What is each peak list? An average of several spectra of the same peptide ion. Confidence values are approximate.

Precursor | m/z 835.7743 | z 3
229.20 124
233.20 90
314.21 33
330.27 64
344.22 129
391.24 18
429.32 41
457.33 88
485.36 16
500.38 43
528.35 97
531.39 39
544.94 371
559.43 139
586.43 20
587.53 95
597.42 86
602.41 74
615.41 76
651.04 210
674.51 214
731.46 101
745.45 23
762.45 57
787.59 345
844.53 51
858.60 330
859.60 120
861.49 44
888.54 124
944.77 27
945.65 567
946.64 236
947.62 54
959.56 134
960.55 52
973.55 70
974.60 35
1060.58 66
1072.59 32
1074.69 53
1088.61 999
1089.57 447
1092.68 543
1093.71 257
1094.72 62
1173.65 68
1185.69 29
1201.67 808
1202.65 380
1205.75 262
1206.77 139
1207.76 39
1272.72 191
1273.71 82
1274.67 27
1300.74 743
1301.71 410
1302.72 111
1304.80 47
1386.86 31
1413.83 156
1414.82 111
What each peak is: 559.43 is y5, 674.51 is y6 +D, 787.59 is y7 +I, 858.60 is y8 +A, 945.65 is y9 +S, 1092.68 is y10 +F, 1205.75 is y11 +I, 1304.80 is y12 +V, 229.20 is b2 +DL, 888.54 is b8, 959.56 is b9 +A, 1088.61 is b10 +E, 544.94 is b10^2, 1201.67 is b11 +L, 1300.74 is b12 +V, 651.04 is b12^2, 1413.83 is b13 +I, 330.27 is a3, 731.46 is a7, 1060.58 is a10, 1272.72 is a12, 859.60 is y8 M+1, 946.64 is y9 M+1, 960.55 is b9 M+1, 1089.57 is b10 M+1, 1093.71 is y10 M+1, 1202.65 is b11 M+1, 1206.77 is y11 M+1, 1301.71 is b12 M+1, 1414.82 is b13 M+1
Rank 1: DLESSRAEAELVIFSAIDDLLAK [high]
PTMs: none

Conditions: The sample under study is from Zea mays. The data were collected using HCD fragmentation. The fragment scans are low resolution (about ±0.5 m/z).